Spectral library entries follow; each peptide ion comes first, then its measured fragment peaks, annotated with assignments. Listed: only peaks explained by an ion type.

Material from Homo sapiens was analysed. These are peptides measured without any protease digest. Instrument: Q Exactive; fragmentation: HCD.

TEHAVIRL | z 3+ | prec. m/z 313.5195
571.3926,0.883 = y5
500.3574,0.423 = y4
419.2514,0.345 = y7^2
410.2453,0.666 = y7-H2O^2
401.2870,0.864 = y3
368.1569,0.143 = b3
354.7290,0.402 = y6^2
350.1459,0.101 = b3-H2O
288.2029,0.470 = y2
132.1018,0.099 = y1
110.0716,0.358 = H immonium
102.0552,0.128 = E immonium
86.0970,1.000 = L/I immonium
84.0450,0.953 = E-H2O immonium
74.0607,0.916 = a1
72.0815,0.636 = V immonium
Confidence: 99%